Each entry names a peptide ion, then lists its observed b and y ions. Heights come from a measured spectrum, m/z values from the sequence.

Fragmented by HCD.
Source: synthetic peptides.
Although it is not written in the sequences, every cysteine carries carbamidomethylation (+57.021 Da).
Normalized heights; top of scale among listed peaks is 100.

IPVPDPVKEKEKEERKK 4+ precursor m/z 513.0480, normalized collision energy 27
147.11 2 y1
211.14 7 b2
310.21 4 b3
444.59 1 y10+++
509.97 55 y12+++
522.29 9 b5
548.31 1 y13+++
580.66 100 y14+++
602.34 3 y9++
613.68 32 y15+++
646.03 65 y16+++
666.39 6 y10++
764.45 12 y12++
821.96 2 y13++
870.49 50 y14++

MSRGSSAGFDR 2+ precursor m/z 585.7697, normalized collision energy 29
175.12 100 y1
219.08 6 b2
290.15 2 y2
375.18 16 b3
432.20 1 b4
476.73 9 y9++
494.24 6 y4
520.25 5 y10++
565.27 10 y5
606.27 4 b6
652.30 9 y6
677.30 10 b7
734.33 13 b8
739.34 7 y7
796.36 34 y8
881.39 15 b9
996.42 88 b10

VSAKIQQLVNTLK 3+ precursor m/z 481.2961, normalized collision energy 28
147.11 4 y1
187.11 8 b2
260.20 2 y2
361.24 2 y3
378.22 3 b7++
475.29 8 y4
574.36 14 y5
592.87 11 y10++
627.38 3 b6
628.39 36 y11++
671.91 100 y12++
687.44 10 y6
755.44 4 b7
815.50 7 y7
868.53 3 b8
943.56 11 y8
1056.64 10 y9

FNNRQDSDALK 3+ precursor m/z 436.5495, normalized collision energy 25
147.11 9 y1
260.20 3 y2
262.12 8 b2
266.63 2 b4++
331.23 8 y3
388.18 2 b6++
446.26 5 y4
466.74 4 y8++
489.21 3 b8++
523.76 55 y9++
532.26 1 b4
533.29 10 y5
580.79 100 y10++
648.32 6 y6
776.38 1 y7
1048.44 2 b9

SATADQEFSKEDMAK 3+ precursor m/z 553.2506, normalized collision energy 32
147.11 27 y1
159.08 57 b2
218.15 14 y2
260.12 11 b3
349.19 21 y3
361.18 2 y6++
404.70 3 y7++
464.22 8 y4
478.23 9 y8++
542.75 7 y9++
593.26 13 y5
597.77 13 b11++
606.78 24 y10++
655.28 5 b12++
664.30 84 y11++
699.81 79 y12++
721.35 12 y6
750.34 100 y13++
756.32 3 b14++
785.86 7 y14++
808.39 24 y7
955.46 25 y8
1084.50 15 y9
1212.56 3 y10
1309.55 1 b12
1327.58 4 y11

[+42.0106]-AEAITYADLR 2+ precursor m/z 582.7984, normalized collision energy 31
175.12 7 y1
243.10 58 b2
288.20 40 y2
314.13 86 b3
369.69 2 y6++
403.23 7 y3
426.23 1 y7++
427.22 12 b4
474.27 14 y4
528.27 7 b5
637.33 31 y5
738.38 100 y6
851.46 33 y7
922.50 15 y8

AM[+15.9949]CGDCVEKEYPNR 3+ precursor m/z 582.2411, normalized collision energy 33
175.12 7 y1
219.08 16 b2
289.16 1 y2
379.11 2 b3
386.21 34 y3
403.71 6 y6++
468.23 2 y7++
517.77 3 y8++
549.28 33 y4
551.16 1 b5
597.78 16 y9++
655.30 7 y10++
678.32 29 y5
683.81 40 y11++
711.19 1 b6
763.82 100 y12++
806.42 18 y6
837.34 3 y13++
935.46 19 y7
1034.53 5 y8
1194.56 2 y9

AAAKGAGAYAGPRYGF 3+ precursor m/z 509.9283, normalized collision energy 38
143.08 13 b2
166.09 21 y1
214.12 5 b3
223.11 8 y2
320.17 21 y5++
348.68 8 y6++
386.17 3 y3
399.24 5 b5
470.27 8 b6
527.29 21 b7
542.27 10 y4
598.33 56 b8
639.32 56 y5
696.35 100 y6
761.39 18 b9
767.38 62 y7
930.45 5 y8

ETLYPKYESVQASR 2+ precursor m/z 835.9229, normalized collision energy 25
175.12 2 y1
231.10 6 b2
333.19 2 y3
344.18 32 b3
461.25 4 y4
507.24 11 b4
534.28 3 y9++
582.80 56 y10++
647.35 8 y6
664.34 33 y11++
720.88 12 y12++
771.40 13 y13++
776.39 11 y7
895.46 3 b7
939.45 18 y8
1024.50 2 b8
1067.55 5 y9
1164.60 100 y10
1327.66 7 y11
1496.73 1 b13